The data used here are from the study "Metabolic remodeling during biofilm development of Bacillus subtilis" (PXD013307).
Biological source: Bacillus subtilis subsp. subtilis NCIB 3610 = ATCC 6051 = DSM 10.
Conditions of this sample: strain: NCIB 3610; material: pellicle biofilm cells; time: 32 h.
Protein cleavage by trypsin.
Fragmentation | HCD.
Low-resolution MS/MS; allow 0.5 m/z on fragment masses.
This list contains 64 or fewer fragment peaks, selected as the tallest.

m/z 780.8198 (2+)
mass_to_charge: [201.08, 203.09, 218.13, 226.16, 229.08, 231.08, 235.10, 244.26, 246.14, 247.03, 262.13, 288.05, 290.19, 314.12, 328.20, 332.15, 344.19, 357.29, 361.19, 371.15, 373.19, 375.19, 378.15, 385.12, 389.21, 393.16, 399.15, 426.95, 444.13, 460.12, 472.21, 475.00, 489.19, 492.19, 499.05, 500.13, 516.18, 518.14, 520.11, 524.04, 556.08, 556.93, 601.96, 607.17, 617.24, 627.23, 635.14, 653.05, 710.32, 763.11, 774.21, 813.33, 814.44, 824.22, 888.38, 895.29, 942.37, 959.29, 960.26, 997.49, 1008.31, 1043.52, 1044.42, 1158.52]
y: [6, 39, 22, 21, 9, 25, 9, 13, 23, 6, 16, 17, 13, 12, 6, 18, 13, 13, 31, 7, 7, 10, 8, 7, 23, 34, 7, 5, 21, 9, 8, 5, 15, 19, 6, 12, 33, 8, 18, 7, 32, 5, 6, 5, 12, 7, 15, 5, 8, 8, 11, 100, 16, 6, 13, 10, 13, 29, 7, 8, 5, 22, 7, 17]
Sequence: NMDQIANSYM[Oxidation]DDK - firm
Chemical formula: C62H97N17O26S2; Protein: Alkaline phosphatase 4 (phoA, P19406); Species: Bacillus subtilis
Ion assignments:
b3+ 361.19
y8+ 959.29
b2+ 246.14
a2+ 218.13
y2+ 262.13
b4+ 489.19
b3-NH3+ 344.19
y7+ 888.38
y8-NH3+ 942.37
y6+ 774.21
b2-NH3+ 229.08
b4-NH3+ 472.21
y8+ iso1 960.26